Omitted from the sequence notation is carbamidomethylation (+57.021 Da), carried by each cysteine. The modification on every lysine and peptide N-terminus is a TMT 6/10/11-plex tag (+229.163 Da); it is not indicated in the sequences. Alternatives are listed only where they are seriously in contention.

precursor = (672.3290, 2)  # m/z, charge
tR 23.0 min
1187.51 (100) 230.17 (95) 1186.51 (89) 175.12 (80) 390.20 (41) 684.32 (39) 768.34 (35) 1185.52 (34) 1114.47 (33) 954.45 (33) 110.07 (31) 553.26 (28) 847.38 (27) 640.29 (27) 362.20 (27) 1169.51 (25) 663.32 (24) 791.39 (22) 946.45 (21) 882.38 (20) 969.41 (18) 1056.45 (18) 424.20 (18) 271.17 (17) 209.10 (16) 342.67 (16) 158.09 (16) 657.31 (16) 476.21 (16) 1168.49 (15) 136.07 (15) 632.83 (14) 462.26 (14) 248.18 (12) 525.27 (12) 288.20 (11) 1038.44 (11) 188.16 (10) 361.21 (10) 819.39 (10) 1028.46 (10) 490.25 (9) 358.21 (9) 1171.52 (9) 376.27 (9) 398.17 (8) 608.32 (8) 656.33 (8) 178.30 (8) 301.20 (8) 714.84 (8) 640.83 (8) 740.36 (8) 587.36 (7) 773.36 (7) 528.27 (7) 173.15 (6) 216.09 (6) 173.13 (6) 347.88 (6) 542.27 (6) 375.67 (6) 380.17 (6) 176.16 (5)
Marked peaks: 175.12 y1 | 288.20 y2 | 462.26 y4 | 791.39 y7 | 954.45 y8 | 390.20 b1 | 553.26 b2 | 640.29 b3 | 768.34 b4 | 882.38 b5 | 969.41 b6 | 1056.45 b7 | 158.09 y1-NH3 | 271.17 y2-NH3 | 358.21 y3-NH3 | 1038.44 b7-H2O | 362.20 a1 | 525.27 a2 | 663.32 parent-H2O++ | 136.07 Y immonium | 230.17 cleaved tag
Best match: CYSQNSSLR, confident, 99%
Mods: only the fixed ones; Precursor mass error: -5.1 ppm; Matched intensity: 44%

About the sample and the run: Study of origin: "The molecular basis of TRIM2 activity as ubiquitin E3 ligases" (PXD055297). Organisms in this study: Homo sapiens and Mus musculus. Sample conditions: method: TMT isobaric labelling, high pH reversed-phase fractionation, nanoLC-MS/MS DDA; fraction: fraction 7. Digested with trypsin. Note that fragmentation was by HCD.